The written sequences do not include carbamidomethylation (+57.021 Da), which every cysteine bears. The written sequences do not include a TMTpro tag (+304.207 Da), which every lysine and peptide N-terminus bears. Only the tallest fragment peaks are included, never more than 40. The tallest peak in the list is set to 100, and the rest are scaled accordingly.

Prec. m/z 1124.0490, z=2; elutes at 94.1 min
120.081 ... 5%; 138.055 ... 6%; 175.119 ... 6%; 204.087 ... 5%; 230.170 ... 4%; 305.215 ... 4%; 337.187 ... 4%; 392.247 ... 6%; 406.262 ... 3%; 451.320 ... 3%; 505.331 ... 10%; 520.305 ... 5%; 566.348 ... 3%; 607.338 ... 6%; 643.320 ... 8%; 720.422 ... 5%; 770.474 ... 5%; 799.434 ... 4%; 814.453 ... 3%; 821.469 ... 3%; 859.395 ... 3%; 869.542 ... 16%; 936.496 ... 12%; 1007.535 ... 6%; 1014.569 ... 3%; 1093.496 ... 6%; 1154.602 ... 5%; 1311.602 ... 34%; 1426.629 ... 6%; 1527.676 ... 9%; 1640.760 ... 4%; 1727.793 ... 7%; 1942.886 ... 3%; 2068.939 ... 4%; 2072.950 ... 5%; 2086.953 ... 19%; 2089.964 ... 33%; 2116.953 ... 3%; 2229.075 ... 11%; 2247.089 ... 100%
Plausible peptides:
1. SQSLTN[Deamidated]AFSFSESSFFR | almost certain, 99%
Modifications: deamidation on N6; Molecular formula: C95[13C]7H148N22[15N]2O33; Monoisotopic mass: 2246.0816 Da; Precursor mass error: +0.8 ppm; Matched intensity: 62%; Protein match: Synapsin-2 (Syn2, Q63537); Protein's organism: Rattus norvegicus; Order taken from the database: S9-F10, S11-E12, S13-F16
Ions assigned: 175.119 -> y1, 643.320 -> y5, 859.395 -> y7, 1093.496 -> y9, 1311.602 -> y11, 1426.629 -> y12, 1527.676 -> y13, 1640.760 -> y14, 1727.793 -> y15, 392.247 -> b1, 520.305 -> b2, 607.338 -> b3, 720.422 -> b4, 821.469 -> b5, 936.496 -> b6, 1007.535 -> b7, 1154.602 -> b8, 2247.089 -> p, 120.081 -> Imm-F, 305.215 -> intact tag

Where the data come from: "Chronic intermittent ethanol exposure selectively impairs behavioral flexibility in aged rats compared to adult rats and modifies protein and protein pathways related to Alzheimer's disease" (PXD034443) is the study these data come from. Derived from Rattus norvegicus. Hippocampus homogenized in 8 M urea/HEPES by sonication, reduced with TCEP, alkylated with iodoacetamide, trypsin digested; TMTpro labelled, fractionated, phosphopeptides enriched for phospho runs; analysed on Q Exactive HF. The sample: material: hippocampus; time: aged (70 weeks old at start); tmt mix: ethanol gavage and water gavage rats; fraction: 8. The protease used was trypsin. What were the spectra measured on? Q Exactive HF.